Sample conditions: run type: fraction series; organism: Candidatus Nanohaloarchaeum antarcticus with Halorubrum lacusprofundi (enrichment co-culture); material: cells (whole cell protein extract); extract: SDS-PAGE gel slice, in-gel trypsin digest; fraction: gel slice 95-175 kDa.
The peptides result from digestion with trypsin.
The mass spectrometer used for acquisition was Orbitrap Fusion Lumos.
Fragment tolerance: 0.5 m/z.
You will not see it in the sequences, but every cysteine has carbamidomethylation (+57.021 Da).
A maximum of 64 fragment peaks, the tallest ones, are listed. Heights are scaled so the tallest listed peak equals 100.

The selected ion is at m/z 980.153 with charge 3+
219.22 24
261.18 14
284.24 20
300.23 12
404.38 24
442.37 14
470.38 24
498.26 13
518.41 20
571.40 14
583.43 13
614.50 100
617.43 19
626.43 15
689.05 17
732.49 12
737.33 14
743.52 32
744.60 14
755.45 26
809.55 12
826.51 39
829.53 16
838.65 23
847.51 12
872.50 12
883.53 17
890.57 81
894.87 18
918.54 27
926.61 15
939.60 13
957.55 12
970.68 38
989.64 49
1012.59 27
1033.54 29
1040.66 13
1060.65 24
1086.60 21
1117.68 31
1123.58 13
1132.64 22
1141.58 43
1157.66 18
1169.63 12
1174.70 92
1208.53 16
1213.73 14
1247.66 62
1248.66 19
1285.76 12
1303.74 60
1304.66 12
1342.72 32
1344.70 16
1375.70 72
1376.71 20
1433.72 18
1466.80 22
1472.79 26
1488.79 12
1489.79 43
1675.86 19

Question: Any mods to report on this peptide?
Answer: Nope.

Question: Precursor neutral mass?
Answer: 2937.437 Da, i.e. (m/z − 1.00728) × 3.

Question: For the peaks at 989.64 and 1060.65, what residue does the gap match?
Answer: A difference of 71.01 is observed; it matches alanine (A), residue mass 71.04.

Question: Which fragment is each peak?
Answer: y4 = 404.38; y6 = 614.50; y7 = 743.52; y8 = 890.57; y9 = 989.64; y10 = 1060.65; y11 = 1117.68; y12 = 1174.70; y13 = 1303.74; y14 = 1466.80; b2 = 219.22; b8 = 829.53; b9 = 957.55; b10 = 1086.60; b11 = 1157.66; b14 = 1472.79; b14(2+) = 737.33; y8-H2O = 872.50; y13-H2O = 1285.76; b5-H2O = 498.26; b6-H2O = 626.43; b9-H2O = 939.60; b15-H2O(2+) = 809.55; y7+i = 744.60; y13+i = 1304.66

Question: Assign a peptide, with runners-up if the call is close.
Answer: FALPSKGQQEAGEEYEGGAVFEPITGVK, probability 0.99

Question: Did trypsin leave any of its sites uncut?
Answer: Yes, 1: after K6.

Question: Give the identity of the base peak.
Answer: m/z 614.50: y6, the last 6 residues (PITGVK), charge 1+.

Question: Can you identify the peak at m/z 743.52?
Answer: mz=743.52; ion=y7; description=the last 7 residues (EPITGVK), charge 1+

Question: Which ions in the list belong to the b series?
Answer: b2, b8, b9, b10, b11 and b14.